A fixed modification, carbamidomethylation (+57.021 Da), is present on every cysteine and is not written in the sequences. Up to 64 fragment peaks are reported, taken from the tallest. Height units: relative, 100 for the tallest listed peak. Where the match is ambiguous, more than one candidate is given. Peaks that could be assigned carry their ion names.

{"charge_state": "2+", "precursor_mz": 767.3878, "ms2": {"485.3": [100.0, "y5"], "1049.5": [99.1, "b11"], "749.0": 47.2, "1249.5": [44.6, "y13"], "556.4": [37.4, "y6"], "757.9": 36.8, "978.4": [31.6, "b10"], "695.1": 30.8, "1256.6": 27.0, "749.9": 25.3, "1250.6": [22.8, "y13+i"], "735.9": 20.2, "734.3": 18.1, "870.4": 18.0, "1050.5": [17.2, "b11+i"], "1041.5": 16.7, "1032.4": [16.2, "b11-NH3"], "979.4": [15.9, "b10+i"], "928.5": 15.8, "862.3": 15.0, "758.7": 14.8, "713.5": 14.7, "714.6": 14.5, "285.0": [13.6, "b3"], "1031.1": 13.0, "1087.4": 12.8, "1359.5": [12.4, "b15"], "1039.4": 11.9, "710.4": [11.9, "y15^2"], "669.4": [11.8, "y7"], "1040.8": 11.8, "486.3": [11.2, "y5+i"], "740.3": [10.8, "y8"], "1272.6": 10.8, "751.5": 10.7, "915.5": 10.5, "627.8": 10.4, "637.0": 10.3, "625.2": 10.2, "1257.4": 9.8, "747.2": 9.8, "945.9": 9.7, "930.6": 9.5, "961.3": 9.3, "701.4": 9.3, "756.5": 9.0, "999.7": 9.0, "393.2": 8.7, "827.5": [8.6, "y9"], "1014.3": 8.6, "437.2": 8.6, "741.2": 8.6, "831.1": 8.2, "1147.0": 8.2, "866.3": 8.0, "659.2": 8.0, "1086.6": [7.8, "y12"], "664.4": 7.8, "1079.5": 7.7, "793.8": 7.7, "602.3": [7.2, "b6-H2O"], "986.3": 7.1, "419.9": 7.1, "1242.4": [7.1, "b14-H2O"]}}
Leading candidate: NAVYGDSSALAPGGVR - 0.99
Monoisotopic mass: 1532.7583 Da
Precursor mass error: +1.8 ppm
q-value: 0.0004
Order not fixed by the main ion series: A2-V3, G5-S7, P12-V15

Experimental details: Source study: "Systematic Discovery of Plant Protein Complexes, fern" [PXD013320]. The sample was taken from Ceratopteris richardii. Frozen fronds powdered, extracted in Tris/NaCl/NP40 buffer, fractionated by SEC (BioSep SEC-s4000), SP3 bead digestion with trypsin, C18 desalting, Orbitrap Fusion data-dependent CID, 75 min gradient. enzyme=trypsin. Instrument used: Orbitrap Fusion. Fragments were measured at unit resolution, so match them within 0.5 m/z.